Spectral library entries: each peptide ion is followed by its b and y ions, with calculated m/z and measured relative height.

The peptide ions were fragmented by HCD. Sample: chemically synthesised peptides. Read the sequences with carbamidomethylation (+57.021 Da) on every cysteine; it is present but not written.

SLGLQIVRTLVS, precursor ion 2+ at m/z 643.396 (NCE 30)
(106.050 6) [y1] (201.123 51) [b2] (205.118 34) [y2]
(258.145 92) [b3] (371.229 19) [b4] (434.274 20) [b8^2+]
(484.798 47) [b9^2+] (499.287 12) [b5] (541.340 8) [b10^2+]
(575.351 33) [y5] (612.372 9) [b6] (674.420 58) [y6]
(711.440 8) [b7] (787.504 76) [y7] (867.541 10) [b8]
(915.562 100) [y8] (968.589 40) [b9] (1028.646 10) [y9]
(1081.673 55) [b10] (1085.668 60) [y10]

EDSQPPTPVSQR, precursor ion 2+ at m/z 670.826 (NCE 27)
(245.077 5) [b2] (332.109 2) [b3] (390.210 5) [y3]
(392.719 1) [y7^2+] (441.246 96) [y8^2+] (460.167 11) [b4]
(557.220 2) [b5] (586.331 17) [y5] (687.378 2) [y6]
(755.321 2) [b7] (784.431 18) [y7] (881.484 100) [y8]

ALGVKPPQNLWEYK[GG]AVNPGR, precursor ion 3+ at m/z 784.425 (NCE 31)
(175.119 8) [y1] (185.128 22) [b2] (232.140 3) [y2]
(242.150 30) [b3] (329.193 45) [y3] (341.218 20) [b4]
(396.242 2) [b8^2+] (428.243 10) [y7^2+] (443.236 40) [y4]
(453.264 11) [b9^2+] (469.313 5) [b5] (509.775 18) [y8^2+]
(542.305 34) [y5] (566.366 2) [b6] (574.296 3) [y9^2+]
(602.846 7) [b11^2+] (613.342 69) [y6] (791.477 9) [b8]
(855.480 38) [y7] (869.967 3) [b14^2+] (893.455 6) [y14^2+]
(905.520 23) [b9] (941.982 100) [y15^2+] (955.020 3) [b16^2+]
(1006.029 19) [y16^2+] (1018.543 62) [y8] (1084.074 15) [y18^2+]
(1147.585 43) [y9] (1204.684 9) [b11] (1333.665 30) [y10]
(1496.790 4) [b13]

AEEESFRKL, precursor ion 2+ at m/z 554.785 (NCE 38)
(132.102 6) [y1] (201.087 79) [b2] (260.197 11) [y2]
(325.703 8) [y5^2+] (330.130 9) [b3] (416.298 14) [y3]
(454.745 5) [y7^2+] (563.366 21) [y4] (650.398 80) [y5]
(779.441 72) [y6] (908.484 100) [y7] (1037.526 10) [y8]

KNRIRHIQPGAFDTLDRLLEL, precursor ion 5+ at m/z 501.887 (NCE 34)
(132.102 100) [y1] (261.145 6) [y2] (306.863 1) [b7^3+]
(349.549 10) [b8^3+] (374.229 1) [y3] (381.900 3) [b9^3+]
(399.246 1) [b3] (400.907 23) [b10^3+] (403.249 3) [b6^2+]
(424.586 23) [b11^3+] (459.791 4) [b7^2+] (473.609 4) [b12^3+]
(511.951 20) [b13^3+] (523.820 41) [b8^2+] (545.634 11) [b14^3+]
(572.346 2) [b9^2+] (600.857 30) [b10^2+] (636.376 94) [b11^2+]
(643.414 4) [y5] (653.356 2) [y11^2+] (665.365 2) [y17^3+]
(673.705 89) [b17^3+] (703.060 6) [y18^3+] (709.910 22) [b12^2+]
(711.399 38) [b18^3+] (749.094 24) [b19^3+] (758.441 25) [y6]
(767.423 50) [b13^2+] (817.947 4) [b14^2+] (871.525 6) [y7]
(874.489 2) [b15^2+] (932.003 4) [b16^2+]

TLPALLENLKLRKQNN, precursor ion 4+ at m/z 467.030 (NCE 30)
(133.061 11) [y1] (215.139 29) [b2] (247.104 2) [y2]
(375.162 2) [y3] (376.560 2) [y9^3+] (386.725 2) [y6^2+]
(450.772 4) [y7^2+] (457.269 2) [y11^3+] (494.963 9) [y12^3+]
(503.257 2) [y4] (507.314 9) [y8^2+] (518.642 11) [y13^3+]
(550.993 100) [y14^3+] (564.336 13) [y9^2+] (628.857 28) [y10^2+]
(659.358 5) [y5] (685.399 48) [y11^2+] (741.941 64) [y12^2+]
(772.442 6) [y6] (777.460 54) [y13^2+] (900.537 5) [y7]

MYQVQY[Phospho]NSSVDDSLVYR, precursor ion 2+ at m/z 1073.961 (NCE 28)
(175.119 21) [y1] (295.111 28) [b2] (338.182 50) [y2]
(423.170 100) [b3] (437.251 25) [y3] (522.238 21) [b4]
(637.367 36) [y5] (752.394 22) [y6] (862.880 5) [y14^2+]
(867.421 60) [y7] (893.326 20) [b6] (966.489 9) [y8]
(1053.521 46) [y9] (1140.553 36) [y10] (1254.596 56) [y11]
(1497.626 57) [y12] (1625.684 9) [y13] (1724.753 27) [y14]

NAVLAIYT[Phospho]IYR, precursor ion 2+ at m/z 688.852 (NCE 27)
(175.119 9) [y1] (186.087 44) [b2] (285.156 100) [b3]
(338.182 11) [y2] (398.240 23) [b4] (451.266 8) [y3]
(469.277 27) [b5] (582.361 9) [b6] (795.344 32) [y5]
(908.428 41) [y6] (979.465 83) [y7] (1092.549 98) [y8]
(1191.617 13) [y9]

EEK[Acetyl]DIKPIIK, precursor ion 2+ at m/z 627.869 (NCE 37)
(147.113 67) [y1] (259.092 4) [b2] (260.197 48) [y2]
(373.281 6) [y3] (429.198 10) [b3] (470.334 100) [y4]
(498.826 23) [y8^2+] (544.225 9) [b4] (563.348 2) [y9^2+]
(598.429 31) [y5] (657.309 3) [b5] (711.513 17) [y6]
(785.404 2) [b6] (826.540 31) [y7] (882.457 2) [b7]
(995.541 6) [b8] (996.645 12) [y8]

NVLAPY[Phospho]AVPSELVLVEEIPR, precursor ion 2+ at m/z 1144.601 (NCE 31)
(175.119 2) [y1] (214.119 17) [b2] (272.172 8) [y2]
(327.203 19) [b3] (385.256 5) [y3] (398.240 4) [b4]
(514.298 4) [y4] (643.341 12) [y5] (742.409 7) [y6]
(855.493 10) [y7] (908.428 1) [b8] (945.984 38) [y16^2+]
(954.562 4) [y8] (981.503 8) [y17^2+] (1067.646 6) [y9]
(1196.688 1) [y10] (1283.721 4) [y11] (1380.773 100) [y12]
(1479.842 7) [y13] (1550.879 5) [y14] (1890.961 8) [y16]